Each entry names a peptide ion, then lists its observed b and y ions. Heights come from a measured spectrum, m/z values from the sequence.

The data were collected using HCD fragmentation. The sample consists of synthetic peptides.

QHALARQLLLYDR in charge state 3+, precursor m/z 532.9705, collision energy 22
m_z = 666.393; I = 999; assignment = y11++
m_z = 521.283; I = 310; assignment = b5+
m_z = 630.875; I = 290; assignment = y10++
m_z = 566.293; I = 270; assignment = y4+
m_z = 574.333; I = 250; assignment = y9++
m_z = 679.377; I = 160; assignment = y5+
m_z = 266.125; I = 130; assignment = b2+
m_z = 453.209; I = 120; assignment = y3+
m_z = 175.119; I = 90; assignment = y1+
m_z = 516.309; I = 70; assignment = b9++
m_z = 538.814; I = 70; assignment = y8++
m_z = 459.767; I = 50; assignment = b8++
m_z = 337.162; I = 40; assignment = b3+
m_z = 711.896; I = 30; assignment = b12++
m_z = 734.923; I = 30; assignment = y12++
m_z = 283.650; I = 20; assignment = y4++
m_z = 572.851; I = 20; assignment = b10++

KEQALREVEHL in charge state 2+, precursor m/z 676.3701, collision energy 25
m_z = 610.823; I = 999; assignment = b10++
m_z = 1083.579; I = 280; assignment = b9+
m_z = 269.161; I = 270; assignment = y2+
m_z = 612.323; I = 190; assignment = y10++
m_z = 954.537; I = 110; assignment = b8+
m_z = 547.801; I = 100; assignment = y9++
m_z = 398.203; I = 70; assignment = y3+
m_z = 1094.595; I = 70; assignment = y9+
m_z = 542.293; I = 60; assignment = b9++
m_z = 966.537; I = 40; assignment = y8+
m_z = 1223.638; I = 40; assignment = y10+
m_z = 726.426; I = 30; assignment = b6+
m_z = 782.416; I = 30; assignment = y6+
m_z = 855.468; I = 30; assignment = b7+
m_z = 895.500; I = 30; assignment = y7+
m_z = 258.145; I = 20; assignment = b2+
m_z = 386.203; I = 20; assignment = b3+
m_z = 497.272; I = 20; assignment = y4+
m_z = 626.314; I = 20; assignment = y5+

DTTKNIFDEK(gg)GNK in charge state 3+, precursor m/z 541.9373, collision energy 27
m_z = 804.385; I = 999; assignment = y6+
m_z = 673.352; I = 879; assignment = b6+
m_z = 704.365; I = 549; assignment = y11++
m_z = 318.177; I = 300; assignment = y3+
m_z = 689.358; I = 290; assignment = y5+
m_z = 951.453; I = 200; assignment = y7+
m_z = 217.082; I = 190; assignment = b2+
m_z = 560.315; I = 180; assignment = y4+
m_z = 560.267; I = 170; assignment = b5+
m_z = 476.230; I = 140; assignment = y7++
m_z = 653.841; I = 140; assignment = y10++
m_z = 935.447; I = 130; assignment = b8+
m_z = 402.696; I = 110; assignment = y6++
m_z = 446.225; I = 100; assignment = b4+
m_z = 820.420; I = 100; assignment = b7+
m_z = 147.113; I = 60; assignment = y1+
m_z = 754.889; I = 60; assignment = y12++
m_z = 261.156; I = 50; assignment = y2+
m_z = 345.182; I = 50; assignment = y5++
m_z = 1064.490; I = 40; assignment = b9+
m_z = 1178.580; I = 40; assignment = y9+
m_z = 468.227; I = 30; assignment = b8++
m_z = 532.772; I = 30; assignment = y8++
m_z = 410.714; I = 20; assignment = b7++
m_z = 739.350; I = 20; assignment = b12++
m_z = 280.661; I = 10; assignment = y4++
m_z = 318.130; I = 10; assignment = b3+
m_z = 337.179; I = 10; assignment = b6++

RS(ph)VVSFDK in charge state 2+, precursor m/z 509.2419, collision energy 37
m_z = 147.113; I = 999; assignment = y1+
m_z = 262.140; I = 869; assignment = y2+
m_z = 522.244; I = 260; assignment = b4+
m_z = 496.240; I = 250; assignment = y4+
m_z = 324.107; I = 200; assignment = b2+
m_z = 409.208; I = 170; assignment = y3+
m_z = 595.309; I = 70; assignment = y5+
m_z = 609.276; I = 70; assignment = b5+
m_z = 871.371; I = 70; assignment = b7+
m_z = 305.141; I = 40; assignment = b5++
m_z = 694.377; I = 40; assignment = y6+
m_z = 423.175; I = 30; assignment = b3+

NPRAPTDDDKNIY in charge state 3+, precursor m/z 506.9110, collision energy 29
m_z = 182.081; I = 999; assignment = y1+
m_z = 612.784; I = 589; assignment = b11++
m_z = 439.241; I = 290; assignment = b4+
m_z = 555.762; I = 290; assignment = b10++
m_z = 669.326; I = 270; assignment = b12++
m_z = 702.841; I = 230; assignment = y12++
m_z = 652.330; I = 150; assignment = y5+
m_z = 882.384; I = 150; assignment = y7+
m_z = 767.357; I = 120; assignment = y6+
m_z = 982.422; I = 90; assignment = b9+
m_z = 368.204; I = 80; assignment = b3+
m_z = 752.369; I = 80; assignment = b7+
m_z = 319.174; I = 70; assignment = b6++
m_z = 637.342; I = 70; assignment = b6+
m_z = 983.432; I = 70; assignment = y8+
m_z = 220.124; I = 60; assignment = b4++
m_z = 295.165; I = 60; assignment = y2+
m_z = 268.651; I = 50; assignment = b5++
m_z = 537.303; I = 50; assignment = y4+
m_z = 654.315; I = 50; assignment = y11++
m_z = 867.396; I = 40; assignment = b8+
m_z = 1110.517; I = 40; assignment = b10+
m_z = 376.688; I = 30; assignment = b7++
m_z = 540.746; I = 30; assignment = y9++
m_z = 212.103; I = 20; assignment = b2+
m_z = 409.208; I = 20; assignment = y3+
m_z = 269.155; I = 10; assignment = y4++
m_z = 441.696; I = 10; assignment = y7++
m_z = 491.715; I = 10; assignment = b9++
m_z = 576.264; I = 10; assignment = y10++

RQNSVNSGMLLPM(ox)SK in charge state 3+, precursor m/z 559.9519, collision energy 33
m_z = 478.233; I = 999; assignment = y4+
m_z = 843.407; I = 350; assignment = b8+
m_z = 591.317; I = 300; assignment = y5+
m_z = 585.310; I = 240; assignment = b5+
m_z = 704.401; I = 230; assignment = y6+
m_z = 974.447; I = 230; assignment = b9+
m_z = 486.242; I = 200; assignment = b4+
m_z = 699.353; I = 150; assignment = b6+
m_z = 1087.531; I = 80; assignment = b10+
m_z = 399.210; I = 70; assignment = b3+
m_z = 243.625; I = 60; assignment = b4++
m_z = 835.442; I = 60; assignment = y7+
m_z = 892.463; I = 60; assignment = y8+
m_z = 393.696; I = 50; assignment = b7++
m_z = 147.113; I = 40; assignment = y1+
m_z = 234.145; I = 40; assignment = y2+
m_z = 381.180; I = 40; assignment = y3+
m_z = 422.207; I = 30; assignment = b8++
m_z = 786.385; I = 30; assignment = b7+
m_z = 979.495; I = 30; assignment = y9+
m_z = 1093.538; I = 30; assignment = y10+
m_z = 239.620; I = 20; assignment = y4++
m_z = 285.167; I = 20; assignment = b2+
m_z = 293.159; I = 20; assignment = b5++
m_z = 350.180; I = 20; assignment = b6++
m_z = 487.727; I = 20; assignment = b9++

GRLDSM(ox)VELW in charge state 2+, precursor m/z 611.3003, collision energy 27
m_z = 904.419; I = 999; assignment = b8+
m_z = 1017.503; I = 869; assignment = b9+
m_z = 205.097; I = 599; assignment = y1+
m_z = 318.181; I = 300; assignment = y2+
m_z = 775.377; I = 260; assignment = b7+
m_z = 676.308; I = 210; assignment = b6+
m_z = 452.713; I = 180; assignment = b8++
m_z = 388.192; I = 110; assignment = b7++
m_z = 338.658; I = 80; assignment = b6++
m_z = 509.255; I = 50; assignment = b9++
m_z = 442.241; I = 40; assignment = b4+
m_z = 447.224; I = 20; assignment = y3+
m_z = 529.273; I = 10; assignment = b5+

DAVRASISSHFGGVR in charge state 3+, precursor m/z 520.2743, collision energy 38
m_z = 535.299; I = 999; assignment = y5+
m_z = 388.230; I = 709; assignment = y4+
m_z = 887.458; I = 330; assignment = b9+
m_z = 175.119; I = 230; assignment = y1+
m_z = 336.682; I = 230; assignment = y6++
m_z = 600.310; I = 180; assignment = b6+
m_z = 672.358; I = 130; assignment = y6+
m_z = 713.394; I = 100; assignment = b7+
m_z = 800.426; I = 100; assignment = b8+
m_z = 759.390; I = 70; assignment = y7+
m_z = 846.422; I = 70; assignment = y8+
m_z = 187.071; I = 60; assignment = b2+
m_z = 331.209; I = 50; assignment = y3+
m_z = 442.241; I = 50; assignment = b4+
m_z = 512.762; I = 50; assignment = b10++
m_z = 513.278; I = 50; assignment = b5+
m_z = 380.198; I = 40; assignment = y7++
m_z = 286.140; I = 30; assignment = b3+
m_z = 423.714; I = 30; assignment = y8++
m_z = 643.318; I = 30; assignment = b13++
m_z = 300.659; I = 20; assignment = b6++
m_z = 686.876; I = 20; assignment = y13++
m_z = 1024.517; I = 20; assignment = b10+
m_z = 274.187; I = 10; assignment = y2+
m_z = 400.717; I = 10; assignment = b8++
m_z = 586.296; I = 10; assignment = b11++
m_z = 637.342; I = 10; assignment = y12++

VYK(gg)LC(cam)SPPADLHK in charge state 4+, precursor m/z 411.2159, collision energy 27
m_z = 680.373; I = 999; assignment = y6+
m_z = 389.216; I = 809; assignment = y7++
m_z = 777.425; I = 370; assignment = y7+
m_z = 583.320; I = 250; assignment = y5+
m_z = 512.283; I = 180; assignment = y4+
m_z = 147.113; I = 160; assignment = y1+
m_z = 505.277; I = 160; assignment = b3+
m_z = 284.172; I = 140; assignment = y2+
m_z = 340.690; I = 140; assignment = y6++
m_z = 263.139; I = 130; assignment = b2+
m_z = 432.732; I = 130; assignment = y8++
m_z = 397.256; I = 100; assignment = y3+
m_z = 199.132; I = 80; assignment = y3++
m_z = 864.457; I = 80; assignment = y8+
m_z = 618.361; I = 70; assignment = b4+
m_z = 512.748; I = 50; assignment = y9++
m_z = 690.359; I = 50; assignment = y11++
m_z = 253.142; I = 40; assignment = b3++
m_z = 259.813; I = 40; assignment = y7+++

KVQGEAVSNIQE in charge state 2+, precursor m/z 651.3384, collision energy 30
m_z = 913.474; I = 999; assignment = b9+
m_z = 1026.558; I = 609; assignment = b10+
m_z = 276.119; I = 589; assignment = y2+
m_z = 712.399; I = 569; assignment = b7+
m_z = 613.330; I = 250; assignment = b6+
m_z = 799.431; I = 190; assignment = b8+
m_z = 513.783; I = 180; assignment = b10++
m_z = 148.060; I = 160; assignment = y1+
m_z = 542.293; I = 140; assignment = b5+
m_z = 389.203; I = 90; assignment = y3+
m_z = 356.229; I = 80; assignment = b3+
m_z = 356.703; I = 80; assignment = b7++
m_z = 457.241; I = 80; assignment = b9++
m_z = 228.171; I = 40; assignment = b2+
m_z = 400.219; I = 40; assignment = b8++
m_z = 590.278; I = 40; assignment = y5+
m_z = 1154.616; I = 40; assignment = b11+
m_z = 413.251; I = 10; assignment = b4+
m_z = 503.246; I = 10; assignment = y4+
m_z = 760.384; I = 10; assignment = y7+

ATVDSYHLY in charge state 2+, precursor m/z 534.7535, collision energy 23
m_z = 797.346; I = 999; assignment = y6+
m_z = 896.415; I = 949; assignment = y7+
m_z = 173.092; I = 939; assignment = b2+
m_z = 448.711; I = 519; assignment = y7++
m_z = 682.320; I = 310; assignment = y5+
m_z = 499.235; I = 220; assignment = y8++
m_z = 387.187; I = 120; assignment = b4+
m_z = 432.224; I = 120; assignment = y3+
m_z = 595.287; I = 110; assignment = y4+
m_z = 182.081; I = 80; assignment = y1+
m_z = 295.165; I = 60; assignment = y2+
m_z = 997.463; I = 60; assignment = y8+
m_z = 444.217; I = 30; assignment = b8++
m_z = 474.219; I = 30; assignment = b5+
m_z = 774.342; I = 30; assignment = b7+
m_z = 887.426; I = 30; assignment = b8+
m_z = 272.160; I = 20; assignment = b3+
m_z = 387.674; I = 10; assignment = b7++

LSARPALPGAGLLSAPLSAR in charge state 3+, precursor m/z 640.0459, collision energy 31
m_z = 701.394; I = 999; assignment = y7+
m_z = 543.325; I = 639; assignment = y5+
m_z = 991.568; I = 609; assignment = b11+
m_z = 814.478; I = 490; assignment = y8+
m_z = 496.288; I = 420; assignment = b11++
m_z = 709.436; I = 400; assignment = b7+
m_z = 614.362; I = 300; assignment = y6+
m_z = 1104.652; I = 220; assignment = b12+
m_z = 552.830; I = 160; assignment = b12++
m_z = 272.166; I = 90; assignment = y5++
m_z = 467.777; I = 90; assignment = b10++
m_z = 934.547; I = 80; assignment = b10+
m_z = 596.352; I = 70; assignment = b6+
m_z = 863.510; I = 70; assignment = b9+
m_z = 984.584; I = 70; assignment = y10+
m_z = 432.259; I = 60; assignment = b9++
m_z = 175.119; I = 50; assignment = y1+
m_z = 605.351; I = 50; assignment = y13++
m_z = 609.372; I = 40; assignment = b13++
m_z = 201.123; I = 30; assignment = b2+
m_z = 333.188; I = 30; assignment = y3+
m_z = 446.272; I = 30; assignment = y4+
m_z = 927.562; I = 30; assignment = y9+
m_z = 307.685; I = 20; assignment = y6++
m_z = 355.221; I = 20; assignment = b7++
m_z = 428.262; I = 20; assignment = b4+
m_z = 652.888; I = 20; assignment = b14++
m_z = 1112.642; I = 20; assignment = y12+
m_z = 403.748; I = 10; assignment = b8++
m_z = 1055.621; I = 10; assignment = y11+